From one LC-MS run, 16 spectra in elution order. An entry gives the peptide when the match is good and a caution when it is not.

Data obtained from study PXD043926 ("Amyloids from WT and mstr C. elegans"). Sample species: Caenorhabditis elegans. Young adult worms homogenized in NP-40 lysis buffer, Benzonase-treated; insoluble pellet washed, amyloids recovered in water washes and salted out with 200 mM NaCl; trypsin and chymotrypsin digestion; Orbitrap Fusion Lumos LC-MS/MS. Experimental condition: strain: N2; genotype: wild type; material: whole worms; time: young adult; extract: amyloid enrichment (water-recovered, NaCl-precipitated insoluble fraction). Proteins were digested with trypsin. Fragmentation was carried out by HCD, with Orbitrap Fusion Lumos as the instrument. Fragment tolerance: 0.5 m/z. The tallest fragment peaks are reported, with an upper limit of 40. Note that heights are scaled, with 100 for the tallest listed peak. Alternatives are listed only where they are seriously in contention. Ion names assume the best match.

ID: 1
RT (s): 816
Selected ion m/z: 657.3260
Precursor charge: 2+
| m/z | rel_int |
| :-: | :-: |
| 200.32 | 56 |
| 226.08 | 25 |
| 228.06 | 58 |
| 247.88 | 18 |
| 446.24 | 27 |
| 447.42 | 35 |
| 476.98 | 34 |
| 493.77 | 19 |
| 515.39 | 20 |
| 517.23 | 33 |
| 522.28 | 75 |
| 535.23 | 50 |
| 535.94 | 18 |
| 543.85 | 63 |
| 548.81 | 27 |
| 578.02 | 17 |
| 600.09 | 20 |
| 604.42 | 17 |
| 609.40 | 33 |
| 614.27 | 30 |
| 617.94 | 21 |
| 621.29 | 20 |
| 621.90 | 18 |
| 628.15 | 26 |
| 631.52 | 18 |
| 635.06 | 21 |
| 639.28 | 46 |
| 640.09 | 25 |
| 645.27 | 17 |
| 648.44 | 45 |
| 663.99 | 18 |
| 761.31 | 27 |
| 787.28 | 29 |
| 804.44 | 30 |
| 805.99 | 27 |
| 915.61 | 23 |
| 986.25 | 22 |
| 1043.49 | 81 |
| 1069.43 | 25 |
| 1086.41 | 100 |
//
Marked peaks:
* 200.32 = a2
* 228.06 = b2
* 447.42 = y3
* 515.39 = y8++
* 543.85 = y9++
* 648.44 = p-H2O++
* 787.28 = y6-NH3
* 804.44 = y6
* 1069.43 = y9-NH3
* 1086.41 = y9
Assignment: NIGPQNDQEK[+43.0058]K
Conf.: leaning, 70%
Lower-ranked matches: NIGPQNDQEKK[+43.0058] (doubtful, 15%)
Protein: Acetyl-CoA hydrolase (acer-1, Q18599); Measured neutral mass: 1312.637 Da

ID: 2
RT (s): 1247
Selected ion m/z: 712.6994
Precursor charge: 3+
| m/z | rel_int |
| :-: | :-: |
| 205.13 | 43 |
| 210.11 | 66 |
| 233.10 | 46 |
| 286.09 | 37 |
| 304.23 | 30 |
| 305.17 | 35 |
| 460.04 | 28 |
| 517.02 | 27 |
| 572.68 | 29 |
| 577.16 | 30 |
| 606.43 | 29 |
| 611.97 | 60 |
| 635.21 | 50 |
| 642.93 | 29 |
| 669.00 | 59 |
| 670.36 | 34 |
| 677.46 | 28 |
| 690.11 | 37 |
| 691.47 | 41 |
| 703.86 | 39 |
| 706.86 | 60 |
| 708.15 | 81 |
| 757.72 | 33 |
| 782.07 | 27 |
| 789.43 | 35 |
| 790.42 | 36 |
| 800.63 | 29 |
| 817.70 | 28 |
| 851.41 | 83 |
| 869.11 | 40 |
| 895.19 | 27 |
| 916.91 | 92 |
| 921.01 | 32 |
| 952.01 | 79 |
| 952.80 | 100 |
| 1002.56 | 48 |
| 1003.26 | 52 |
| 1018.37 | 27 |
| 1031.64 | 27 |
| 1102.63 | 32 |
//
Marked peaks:
* 205.13 = a2
* 233.10 = b2
* 304.23 = b3
* 305.17 = y3
* 460.04 = y9++
* 572.68 = b16+++
* 635.21 = y18+++
* 669.00 = y19+++
* 789.43 = y8
* 851.41 = y16++
* 916.91 = y17++
* 1002.56 = y19++
* 1031.64 = y10
* 1102.63 = y11
Assignment: MTAMNEQKVALEGKLADASK with an M+1 precursor
Conf.: fairly confident, 95%
Matched intensity: 37%; Protein: Myosin-2 (myo-2, P12845); Measured neutral mass: 2135.076 Da (M+1 peak); Order not shown by the fragments: N5-V9, G13-A16, A18-K20

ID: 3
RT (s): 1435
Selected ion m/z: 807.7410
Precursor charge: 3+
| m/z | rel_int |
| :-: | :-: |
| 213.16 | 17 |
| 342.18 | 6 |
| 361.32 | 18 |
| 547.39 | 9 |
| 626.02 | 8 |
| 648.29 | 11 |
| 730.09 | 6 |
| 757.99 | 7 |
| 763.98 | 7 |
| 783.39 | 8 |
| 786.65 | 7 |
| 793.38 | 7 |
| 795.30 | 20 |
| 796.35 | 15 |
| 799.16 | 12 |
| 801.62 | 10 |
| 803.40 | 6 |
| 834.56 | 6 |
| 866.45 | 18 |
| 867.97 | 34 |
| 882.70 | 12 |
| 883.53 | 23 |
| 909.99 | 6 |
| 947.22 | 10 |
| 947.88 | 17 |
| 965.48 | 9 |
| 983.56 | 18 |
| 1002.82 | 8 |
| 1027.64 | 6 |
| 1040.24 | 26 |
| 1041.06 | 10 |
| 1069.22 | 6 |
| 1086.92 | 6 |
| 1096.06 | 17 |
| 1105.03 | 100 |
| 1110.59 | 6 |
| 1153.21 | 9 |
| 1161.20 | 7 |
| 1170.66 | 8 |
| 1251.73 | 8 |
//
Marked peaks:
* 213.16 = b2
* 342.18 = b3
* 361.32 = y3
* 547.39 = y5
* 648.29 = y6
* 795.30 = y7
* 801.62 = p-H2O+++
* 866.45 = y8
* 947.88 = y18++
* 965.48 = y9
* 1040.24 = y20++
* 1161.20 = y22++
* 1170.66 = b11
Assignment: VIENAEGVRTTPSTVAFTADGER with an M+1 precursor
Conf.: confident, 99%
Matched intensity: 32%; Protein: Heat shock protein hsp-6 (hsp-6, P11141); Measured neutral mass: 2420.201 Da (M+1 peak); Order not shown by the fragments: N4-A5, E6-T11, P12-T14, A19-D20, G21-R23

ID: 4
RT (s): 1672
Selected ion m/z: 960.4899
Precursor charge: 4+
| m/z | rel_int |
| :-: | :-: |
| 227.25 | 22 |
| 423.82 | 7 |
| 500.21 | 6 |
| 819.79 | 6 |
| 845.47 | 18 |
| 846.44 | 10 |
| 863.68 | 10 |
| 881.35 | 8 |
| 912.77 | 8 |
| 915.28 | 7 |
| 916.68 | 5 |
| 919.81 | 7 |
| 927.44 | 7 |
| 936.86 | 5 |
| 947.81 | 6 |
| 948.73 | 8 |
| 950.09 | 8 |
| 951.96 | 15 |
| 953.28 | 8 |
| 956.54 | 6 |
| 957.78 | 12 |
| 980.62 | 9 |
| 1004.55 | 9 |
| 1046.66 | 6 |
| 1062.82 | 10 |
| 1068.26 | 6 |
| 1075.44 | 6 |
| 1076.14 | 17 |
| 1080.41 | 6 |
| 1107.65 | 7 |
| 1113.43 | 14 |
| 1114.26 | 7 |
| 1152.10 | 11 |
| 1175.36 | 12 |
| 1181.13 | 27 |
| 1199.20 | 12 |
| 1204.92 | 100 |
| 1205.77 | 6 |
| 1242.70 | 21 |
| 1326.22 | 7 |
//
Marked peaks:
* 227.25 = b2
* 500.21 = b5
* 845.47 = y7
* 846.44 = y7 isotope
* 881.35 = b9-H2O or y25+++
* 912.77 = y16++
* 1046.66 = y30+++
* 1062.82 = y19++
* 1113.43 = y20++ or y32+++
Assignment: ILASDLSQAPAKGATSTTTQAVSGQDYTDIPLSNMRK with an M+2 precursor
Conf.: leaning, 70%
Lower-ranked matches: ILASDLSQAPAKGATSTTTQAVSGQDYTDIPLSN[+0.9840]MRK with an M+1 precursor (doubtful, 15%)
Protein: Dihydrolipoyllysine-residue acetyltransferase component of pyruvate dehydrogenase complex, mitochondrial (dlat-1, Q19749); Measured neutral mass: 3837.930 Da (M+2 peak)

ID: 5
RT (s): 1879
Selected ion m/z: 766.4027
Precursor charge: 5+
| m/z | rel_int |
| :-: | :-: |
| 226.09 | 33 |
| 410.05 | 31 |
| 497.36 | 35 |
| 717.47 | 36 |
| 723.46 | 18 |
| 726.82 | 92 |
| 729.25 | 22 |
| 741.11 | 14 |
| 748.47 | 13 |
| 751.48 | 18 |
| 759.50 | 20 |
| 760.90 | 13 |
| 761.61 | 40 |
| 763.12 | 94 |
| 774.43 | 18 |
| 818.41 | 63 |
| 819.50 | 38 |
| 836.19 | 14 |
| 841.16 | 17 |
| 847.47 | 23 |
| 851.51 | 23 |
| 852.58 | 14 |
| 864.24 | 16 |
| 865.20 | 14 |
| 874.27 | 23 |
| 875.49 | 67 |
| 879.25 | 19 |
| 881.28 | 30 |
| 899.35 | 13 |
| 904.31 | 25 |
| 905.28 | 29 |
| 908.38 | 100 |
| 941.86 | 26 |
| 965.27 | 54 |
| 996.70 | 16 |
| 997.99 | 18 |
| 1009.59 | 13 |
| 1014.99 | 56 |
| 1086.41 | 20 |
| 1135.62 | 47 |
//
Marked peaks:
* 226.09 = y2-H2O
* 410.05 = y7++
* 497.36 = y4
* 717.47 = y6
* 741.11 = y19+++
* 774.43 = y20+++
* 818.41 = y7
* 819.50 = y7 isotope
* 1014.99 = y26+++
Assignment: QAPQFTIPLRNLQVTENQPARFEC[+57.0215]AVTGYPRPK with an M+1 precursor
Conf.: tentative, 60%
Measured neutral mass: 3826.977 Da (M+1 peak)

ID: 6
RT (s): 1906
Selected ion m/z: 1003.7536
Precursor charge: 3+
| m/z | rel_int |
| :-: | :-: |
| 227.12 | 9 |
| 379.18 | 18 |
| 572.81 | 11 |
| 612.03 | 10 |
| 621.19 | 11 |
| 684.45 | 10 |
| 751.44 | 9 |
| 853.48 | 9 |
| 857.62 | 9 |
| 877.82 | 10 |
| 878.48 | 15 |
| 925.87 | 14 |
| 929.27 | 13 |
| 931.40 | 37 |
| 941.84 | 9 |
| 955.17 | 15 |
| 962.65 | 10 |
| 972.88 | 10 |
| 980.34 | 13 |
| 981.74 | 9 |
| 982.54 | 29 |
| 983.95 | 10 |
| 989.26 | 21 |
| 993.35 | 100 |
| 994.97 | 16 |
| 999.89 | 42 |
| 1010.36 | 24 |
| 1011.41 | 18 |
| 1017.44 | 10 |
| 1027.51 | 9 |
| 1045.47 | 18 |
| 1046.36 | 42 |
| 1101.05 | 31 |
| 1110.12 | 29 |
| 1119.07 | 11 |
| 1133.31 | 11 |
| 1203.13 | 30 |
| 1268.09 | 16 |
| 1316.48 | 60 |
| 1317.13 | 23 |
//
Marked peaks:
* 379.18 = b3
* 857.62 = y7
* 877.82 = y22+++
* 931.40 = y23+++
* 972.88 = y16-H2O++
* 981.74 = y16++
* 1010.36 = y17++
* 1017.44 = y8
* 1046.36 = y18++
* 1101.05 = y19-H2O++
* 1110.12 = y19++
* 1203.13 = y20++
* 1316.48 = y22++
Assignment: FAC[+57.0215]PEWQAGPWSAC[+57.0215]SEKC[+57.0215]GDAFQ[+0.9840]YR
Conf.: tentative, 40%
Lower-ranked matches: FAC[+57.0215]PEWQ[+0.9840]AGPWSAC[+57.0215]SEKC[+57.0215]GDAFQYR (doubtful, 25%)
Measured neutral mass: 3008.239 Da

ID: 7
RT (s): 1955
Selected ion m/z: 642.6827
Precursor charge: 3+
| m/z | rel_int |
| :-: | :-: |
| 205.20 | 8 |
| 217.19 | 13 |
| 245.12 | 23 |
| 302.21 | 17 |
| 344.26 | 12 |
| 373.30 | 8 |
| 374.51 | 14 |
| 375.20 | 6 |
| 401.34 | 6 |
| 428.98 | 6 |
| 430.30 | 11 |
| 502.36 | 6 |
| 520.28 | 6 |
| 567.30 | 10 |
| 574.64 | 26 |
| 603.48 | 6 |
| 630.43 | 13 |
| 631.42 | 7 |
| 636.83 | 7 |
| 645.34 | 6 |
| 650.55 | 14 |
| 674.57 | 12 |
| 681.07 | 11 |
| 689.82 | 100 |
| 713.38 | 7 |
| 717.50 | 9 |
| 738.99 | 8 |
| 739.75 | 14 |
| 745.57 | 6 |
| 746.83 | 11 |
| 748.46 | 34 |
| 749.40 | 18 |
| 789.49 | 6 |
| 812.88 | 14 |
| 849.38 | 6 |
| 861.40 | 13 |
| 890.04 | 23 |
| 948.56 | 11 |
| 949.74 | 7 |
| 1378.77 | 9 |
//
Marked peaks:
* 205.20 = b2
* 245.12 = y4++
* 302.21 = b3
* 375.20 = y6++
* 520.28 = a5
* 636.83 = p-H2O+++
* 645.34 = b6
* 681.07 = y12-H2O++
* 689.82 = y12++
* 739.75 = y13++
* 749.40 = y6
* 812.88 = y14++
* 849.38 = b8
* 861.40 = y15++
* 890.04 = y16++
* 1378.77 = y12
Assignment: FGPFVPGFKTVPYN[+0.9840]NLK
Conf.: tentative, 45%
Lower-ranked matches: FGPFVPGFKTVPYNNLK with an M+1 precursor (doubtful, 35%); FGPFVPGFKTVPYNN[+0.9840]LK (doubtful, 10%)
Protein: Probable ornithine aminotransferase, mitochondrial (oatr-1, Q18040); Measured neutral mass: 1925.026 Da

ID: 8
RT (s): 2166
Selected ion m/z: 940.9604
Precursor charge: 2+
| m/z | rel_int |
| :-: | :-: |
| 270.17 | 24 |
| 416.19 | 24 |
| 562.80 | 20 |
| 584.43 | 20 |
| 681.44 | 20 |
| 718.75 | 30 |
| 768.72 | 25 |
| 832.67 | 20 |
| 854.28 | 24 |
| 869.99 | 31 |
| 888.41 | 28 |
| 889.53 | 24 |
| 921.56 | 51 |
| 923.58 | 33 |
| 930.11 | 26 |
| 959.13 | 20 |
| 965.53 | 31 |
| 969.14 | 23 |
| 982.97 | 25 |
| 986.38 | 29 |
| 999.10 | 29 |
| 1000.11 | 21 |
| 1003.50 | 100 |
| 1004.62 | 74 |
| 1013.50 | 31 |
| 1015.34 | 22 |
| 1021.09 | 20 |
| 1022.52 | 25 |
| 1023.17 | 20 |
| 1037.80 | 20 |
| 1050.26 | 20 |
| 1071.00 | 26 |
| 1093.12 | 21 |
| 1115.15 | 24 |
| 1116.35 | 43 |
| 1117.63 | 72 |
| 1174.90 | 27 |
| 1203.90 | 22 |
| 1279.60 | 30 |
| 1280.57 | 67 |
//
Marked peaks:
* 270.17 = b3-H2O
* 416.19 = b4
* 888.41 = y9
* 986.38 = y10-NH3
* 1003.50 = y10
* 1004.62 = y10 isotope
* 1022.52 = a9
* 1116.35 = y11
* 1279.60 = y12
Assignment: TSVQWYLN[+0.9840]GNPLSASSR
Conf.: tentative, 45%
Lower-ranked matches: TSVQWYLNGN[+0.9840]PLSASSR (doubtful, 30%)
Measured neutral mass: 1879.906 Da

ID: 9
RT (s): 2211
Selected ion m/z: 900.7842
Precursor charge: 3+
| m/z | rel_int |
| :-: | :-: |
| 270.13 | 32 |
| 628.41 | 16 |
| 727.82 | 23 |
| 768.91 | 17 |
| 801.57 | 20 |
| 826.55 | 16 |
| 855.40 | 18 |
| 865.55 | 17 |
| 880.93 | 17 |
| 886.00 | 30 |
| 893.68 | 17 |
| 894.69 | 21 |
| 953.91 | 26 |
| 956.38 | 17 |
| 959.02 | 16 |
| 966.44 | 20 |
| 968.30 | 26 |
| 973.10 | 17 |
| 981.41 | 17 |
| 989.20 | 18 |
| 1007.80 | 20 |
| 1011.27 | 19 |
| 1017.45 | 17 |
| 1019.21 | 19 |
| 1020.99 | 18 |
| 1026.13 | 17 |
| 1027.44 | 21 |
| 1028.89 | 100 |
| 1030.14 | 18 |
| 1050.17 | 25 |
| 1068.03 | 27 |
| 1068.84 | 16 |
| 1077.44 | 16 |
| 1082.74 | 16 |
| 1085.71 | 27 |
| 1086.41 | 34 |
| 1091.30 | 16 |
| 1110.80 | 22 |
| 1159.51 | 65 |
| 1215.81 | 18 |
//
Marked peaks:
* 270.13 = b3
* 880.93 = b16++
* 894.69 = p-H2O+++
* 981.41 = b18++
* 1028.89 = y18++
* 1085.71 = y19++
* 1159.51 = y20++
* 1215.81 = y21++
Assignment: VGIIFNPESVEKAC[+57.0215]ESNSISSYIR with an M+1 precursor
Conf.: fairly confident, 90%
Matched intensity: 32%; Protein: UDP-Glucose Glycoprotein glucosylTransferase (uggt-1, Q9GPA0); Measured neutral mass: 2699.331 Da (M+1 peak); Order not shown by the fragments: V1-I3, P7-S16, N17-S18, I19-R24

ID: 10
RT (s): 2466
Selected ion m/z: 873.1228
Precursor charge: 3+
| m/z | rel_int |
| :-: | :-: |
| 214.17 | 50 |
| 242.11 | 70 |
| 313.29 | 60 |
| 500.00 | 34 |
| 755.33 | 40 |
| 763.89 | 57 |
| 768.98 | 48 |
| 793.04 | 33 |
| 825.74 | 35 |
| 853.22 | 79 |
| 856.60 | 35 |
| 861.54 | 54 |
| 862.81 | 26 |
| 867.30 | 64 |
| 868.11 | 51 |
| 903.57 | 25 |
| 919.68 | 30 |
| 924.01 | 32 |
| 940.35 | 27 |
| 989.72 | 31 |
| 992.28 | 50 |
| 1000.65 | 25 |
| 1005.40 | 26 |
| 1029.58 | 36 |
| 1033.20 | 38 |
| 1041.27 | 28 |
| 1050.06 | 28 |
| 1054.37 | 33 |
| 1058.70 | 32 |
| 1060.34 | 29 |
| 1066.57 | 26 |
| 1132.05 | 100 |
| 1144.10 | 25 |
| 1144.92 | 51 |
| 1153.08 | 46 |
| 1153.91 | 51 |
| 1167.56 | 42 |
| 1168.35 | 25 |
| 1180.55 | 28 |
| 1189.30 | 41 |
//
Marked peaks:
* 214.17 = a2
* 242.11 = b2
* 313.29 = b3
* 793.04 = y21+++
* 867.30 = p-H2O+++
* 903.57 = y16++
* 940.35 = b8
* 989.72 = y9
* 1054.37 = y18++
* 1060.34 = y10
* 1144.10 = b20++ or y20-H2O++
* 1153.08 = y20++
Assignment: QLAPTWDKLGEK[+43.0058]FADDESIVIAK
Conf.: doubtful, 25%
Lower-ranked matches: QLAPTWDK[+43.0058]LGEKFADDESIVIAK (doubtful, 5%)
Measured neutral mass: 2616.347 Da

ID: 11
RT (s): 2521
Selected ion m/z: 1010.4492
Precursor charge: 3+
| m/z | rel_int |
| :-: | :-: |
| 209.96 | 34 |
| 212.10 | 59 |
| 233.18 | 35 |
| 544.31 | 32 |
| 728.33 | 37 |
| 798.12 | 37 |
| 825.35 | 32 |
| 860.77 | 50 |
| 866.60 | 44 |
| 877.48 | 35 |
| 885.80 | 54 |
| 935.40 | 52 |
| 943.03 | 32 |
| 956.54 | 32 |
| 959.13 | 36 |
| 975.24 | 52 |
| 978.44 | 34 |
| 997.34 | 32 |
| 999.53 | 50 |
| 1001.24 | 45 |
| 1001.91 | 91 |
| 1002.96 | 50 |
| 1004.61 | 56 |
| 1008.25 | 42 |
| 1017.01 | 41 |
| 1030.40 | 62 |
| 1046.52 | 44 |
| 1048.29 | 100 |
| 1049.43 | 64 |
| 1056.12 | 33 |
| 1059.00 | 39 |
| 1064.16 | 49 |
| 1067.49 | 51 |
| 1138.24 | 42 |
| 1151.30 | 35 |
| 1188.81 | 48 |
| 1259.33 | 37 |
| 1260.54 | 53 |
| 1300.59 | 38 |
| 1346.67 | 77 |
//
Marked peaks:
* 885.80 = y13++
* 935.40 = b7
* 1046.52 = y8
* 1346.67 = y10
Assignment: RYSYSDYLPNPYYWNNYGSYWTR with an M+1 precursor
Conf.: leaning, 65%
Lower-ranked matches: RYSYSDYLPN[+0.9840]PYYWNNYGSYWTR (doubtful, 10%)
Measured neutral mass: 3028.326 Da (M+1 peak)

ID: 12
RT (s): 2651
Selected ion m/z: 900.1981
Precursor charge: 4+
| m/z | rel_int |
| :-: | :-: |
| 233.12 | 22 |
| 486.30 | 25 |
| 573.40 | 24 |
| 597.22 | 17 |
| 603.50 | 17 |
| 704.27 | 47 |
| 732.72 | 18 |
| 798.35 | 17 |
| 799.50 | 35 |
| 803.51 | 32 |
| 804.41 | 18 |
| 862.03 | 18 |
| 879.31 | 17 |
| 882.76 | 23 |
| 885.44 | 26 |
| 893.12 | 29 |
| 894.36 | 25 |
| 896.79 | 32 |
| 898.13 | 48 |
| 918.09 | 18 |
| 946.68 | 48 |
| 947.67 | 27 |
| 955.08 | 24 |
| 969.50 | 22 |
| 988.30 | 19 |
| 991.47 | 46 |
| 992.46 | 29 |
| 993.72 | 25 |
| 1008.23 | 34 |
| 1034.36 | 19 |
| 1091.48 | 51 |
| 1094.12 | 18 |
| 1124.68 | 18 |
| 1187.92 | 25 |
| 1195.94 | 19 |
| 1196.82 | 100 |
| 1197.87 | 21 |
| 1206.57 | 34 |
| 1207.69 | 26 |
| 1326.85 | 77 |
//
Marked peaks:
* 486.30 = y4
* 573.40 = y5
* 603.50 = y11++
* 704.27 = y6
* 798.35 = b21+++
* 799.50 = b8
* 803.51 = y7
* 804.41 = y7 isotope
* 918.09 = y16++
* 946.68 = b9
* 947.67 = b9 isotope
* 991.47 = y9
* 992.46 = y9 isotope
* 1034.36 = y18++
* 1091.48 = y19++
* 1196.82 = b21++
* 1206.57 = b11
* 1207.69 = b11 isotope
Assignment: GKAVTDQVFPYPLNMTDEQKETLGMVMSPLEK with an M+1 precursor
Conf.: leaning, 80%
Lower-ranked matches: GKAVTDQVFPYPLN[+0.9840]MTDEQKETLGMVMSPLEK (doubtful, 5%)
Protein: Very long-chain specific acyl-CoA dehydrogenase, mitochondrial (acdh-12, Q19057); Measured neutral mass: 3596.763 Da (M+1 peak)

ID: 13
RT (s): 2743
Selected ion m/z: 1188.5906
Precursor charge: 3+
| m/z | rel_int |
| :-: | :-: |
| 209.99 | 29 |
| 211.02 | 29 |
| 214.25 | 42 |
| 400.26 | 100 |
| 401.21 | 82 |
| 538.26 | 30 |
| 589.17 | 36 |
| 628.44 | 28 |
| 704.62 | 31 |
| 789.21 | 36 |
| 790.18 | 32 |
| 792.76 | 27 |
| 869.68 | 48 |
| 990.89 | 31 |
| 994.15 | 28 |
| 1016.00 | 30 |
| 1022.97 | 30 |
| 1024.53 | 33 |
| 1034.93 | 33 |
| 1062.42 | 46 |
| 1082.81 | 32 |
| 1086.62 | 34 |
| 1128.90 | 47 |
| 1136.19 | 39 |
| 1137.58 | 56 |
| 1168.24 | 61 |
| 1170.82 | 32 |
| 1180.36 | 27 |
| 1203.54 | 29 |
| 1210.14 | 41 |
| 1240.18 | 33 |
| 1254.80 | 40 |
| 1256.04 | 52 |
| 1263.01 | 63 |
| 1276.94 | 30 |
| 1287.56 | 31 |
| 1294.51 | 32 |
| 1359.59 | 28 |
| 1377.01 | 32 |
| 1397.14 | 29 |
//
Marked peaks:
* 214.25 = b2
* 400.26 = b3
* 589.17 = y6
* 789.21 = y8
* 1022.97 = y21++
* 1287.56 = b24++
Assignment: NVWIPDSEDGYIEGVITKTAGDNVTVSIGQGAEK with an M+1 precursor
Conf.: tentative, 60%
Measured neutral mass: 3562.750 Da (M+1 peak)

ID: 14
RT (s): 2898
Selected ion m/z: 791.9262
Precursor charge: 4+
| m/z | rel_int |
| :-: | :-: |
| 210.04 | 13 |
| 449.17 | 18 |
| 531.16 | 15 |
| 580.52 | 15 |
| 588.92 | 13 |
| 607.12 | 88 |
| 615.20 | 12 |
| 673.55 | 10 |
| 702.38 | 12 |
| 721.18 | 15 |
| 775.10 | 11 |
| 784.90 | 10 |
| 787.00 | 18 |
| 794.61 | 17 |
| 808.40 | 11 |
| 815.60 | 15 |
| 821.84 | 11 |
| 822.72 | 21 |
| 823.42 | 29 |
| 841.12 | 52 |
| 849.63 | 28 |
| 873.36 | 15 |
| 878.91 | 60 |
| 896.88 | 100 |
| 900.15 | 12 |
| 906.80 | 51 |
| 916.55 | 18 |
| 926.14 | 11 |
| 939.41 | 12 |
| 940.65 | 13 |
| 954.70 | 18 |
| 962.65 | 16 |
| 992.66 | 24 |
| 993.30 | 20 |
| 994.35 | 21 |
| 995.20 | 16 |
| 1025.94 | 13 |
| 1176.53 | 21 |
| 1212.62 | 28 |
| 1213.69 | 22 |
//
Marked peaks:
* 531.16 = b5
* 588.92 = b10++
* 607.12 = y11++
* 615.20 = y5
* 702.38 = y6
* 721.18 = y13++
* 794.61 = y14++
* 823.42 = y15++
* 841.12 = y22+++
* 878.91 = y23+++
* 896.88 = y16++
* 992.66 = y26+++
* 994.35 = y18++
* 1176.53 = b10
* 1212.62 = y11
* 1213.69 = y11 isotope
Assignment: TSDNLLYRVNPVFGFVEPGDKLSIDVLR with an M+1 precursor
Conf.: confident, 99%
Matched intensity: 57%; Measured neutral mass: 3163.676 Da (M+1 peak); Order not shown by the fragments: T1-S2, D3-L5, Y7-N10, P11-V12, V16-E17, P18-L22, I24-R28

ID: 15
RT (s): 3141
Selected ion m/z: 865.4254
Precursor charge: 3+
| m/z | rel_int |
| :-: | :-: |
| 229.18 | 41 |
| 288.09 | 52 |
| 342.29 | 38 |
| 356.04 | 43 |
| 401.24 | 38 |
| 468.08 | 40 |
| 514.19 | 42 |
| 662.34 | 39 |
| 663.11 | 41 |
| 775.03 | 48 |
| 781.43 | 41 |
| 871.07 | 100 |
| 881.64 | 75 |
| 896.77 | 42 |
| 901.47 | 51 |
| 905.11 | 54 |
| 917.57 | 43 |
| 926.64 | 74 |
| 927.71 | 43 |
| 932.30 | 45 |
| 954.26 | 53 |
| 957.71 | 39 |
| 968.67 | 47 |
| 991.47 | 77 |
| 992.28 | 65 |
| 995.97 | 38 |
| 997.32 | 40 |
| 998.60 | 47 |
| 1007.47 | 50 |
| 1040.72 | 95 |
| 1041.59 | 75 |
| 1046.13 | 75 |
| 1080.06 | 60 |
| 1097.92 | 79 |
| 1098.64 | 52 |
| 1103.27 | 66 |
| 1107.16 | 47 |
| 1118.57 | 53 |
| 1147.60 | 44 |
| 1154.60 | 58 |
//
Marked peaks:
* 288.09 = b3
* 401.24 = b4
* 514.19 = b5
* 775.03 = b13++
* 954.26 = b16++
* 991.47 = y17++
* 1097.92 = y19++
* 1147.60 = y11
Assignment: GN[+0.9840]DLLVEIWQDYTTQEEAAAKAK
Conf.: fairly confident, 90%
Precursor mass error: -0.2 ppm; Matched intensity: 20%; Protein: Myosin-4 (unc-54, P02566); Measured neutral mass: 2593.254 Da; Order not shown by the fragments: G1-D3, E7-Y12, T14-E16, E17-K23

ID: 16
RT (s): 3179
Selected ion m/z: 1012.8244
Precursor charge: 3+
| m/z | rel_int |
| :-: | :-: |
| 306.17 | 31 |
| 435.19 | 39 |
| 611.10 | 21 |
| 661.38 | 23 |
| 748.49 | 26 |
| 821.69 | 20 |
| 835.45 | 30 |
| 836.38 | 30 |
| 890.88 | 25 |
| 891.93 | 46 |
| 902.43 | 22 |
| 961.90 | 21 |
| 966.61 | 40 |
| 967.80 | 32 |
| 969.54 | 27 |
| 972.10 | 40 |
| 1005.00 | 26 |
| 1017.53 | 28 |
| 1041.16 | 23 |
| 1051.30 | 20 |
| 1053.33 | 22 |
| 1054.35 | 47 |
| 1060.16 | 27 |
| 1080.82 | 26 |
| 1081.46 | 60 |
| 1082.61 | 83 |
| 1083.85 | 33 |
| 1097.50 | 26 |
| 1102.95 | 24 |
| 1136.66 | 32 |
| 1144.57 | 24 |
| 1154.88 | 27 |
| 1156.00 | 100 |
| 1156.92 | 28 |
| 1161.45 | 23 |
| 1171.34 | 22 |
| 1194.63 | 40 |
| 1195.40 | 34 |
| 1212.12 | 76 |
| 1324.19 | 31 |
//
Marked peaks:
* 306.17 = y2
* 435.19 = y3
* 661.38 = y5
* 748.49 = y6
* 835.45 = y7
* 966.61 = y8
* 1051.30 = y18++
* 1081.46 = y9
* 1136.66 = b10
* 1144.57 = b20++
* 1194.63 = y10
Assignment: LKDAQNTYAMLTTFNEIDMSSLIEMR with an M+1 precursor
Conf.: fairly confident, 90%
Matched intensity: 27%; Protein: Dihydrolipoyllysine-residue succinyltransferase component of 2-oxoglutarate dehydrogenase complex, mitochondrial (dlst-1, O45148); Measured neutral mass: 3035.451 Da (M+1 peak); Order not shown by the fragments: L1-Y8, A9-M10, L11-E16, M25-R26